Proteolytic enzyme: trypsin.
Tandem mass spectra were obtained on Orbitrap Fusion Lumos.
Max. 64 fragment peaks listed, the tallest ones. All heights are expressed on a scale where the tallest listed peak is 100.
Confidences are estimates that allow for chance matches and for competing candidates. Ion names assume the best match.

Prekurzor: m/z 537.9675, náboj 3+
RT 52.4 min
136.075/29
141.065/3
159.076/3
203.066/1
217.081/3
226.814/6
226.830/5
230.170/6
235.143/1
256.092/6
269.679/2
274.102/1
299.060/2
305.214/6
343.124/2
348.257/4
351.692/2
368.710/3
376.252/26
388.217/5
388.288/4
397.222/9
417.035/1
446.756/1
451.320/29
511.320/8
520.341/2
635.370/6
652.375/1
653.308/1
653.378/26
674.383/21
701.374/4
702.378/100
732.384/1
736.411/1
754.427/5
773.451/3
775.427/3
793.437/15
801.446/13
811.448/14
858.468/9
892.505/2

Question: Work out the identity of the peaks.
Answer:
ion	m/z
b3	702.38
y1	451.32
Imm-Y	136.08
b1	376.25
y3	653.38
a3	674.38
y5-H2O	793.44
y5	811.45
b4	801.45
b5	858.47
y5-H2O²⁺	397.22
a2	511.32
whole tag	305.21
internal-GTD-H2O	256.09
y3-H2O	635.37
y4	754.43
a1	348.26
internal-GT-H2O	141.07
a4	773.45
internal-TD	217.08
internal-GT	159.08
y4-H2O²⁺	368.71
y2²⁺	269.68
y2-H2O	520.34
y6-H2O	892.51
internal-GTD	274.10
internal-DS	203.07
y4-H2O	736.41
y6-H2O²⁺	446.76

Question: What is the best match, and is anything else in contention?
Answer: [TMTpro]-AYYVGTDSK[TMTpro] (99%)

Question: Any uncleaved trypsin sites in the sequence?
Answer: No.

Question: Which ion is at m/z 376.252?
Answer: m/z 376.252, ion b1, the first residue (A), charge 1+.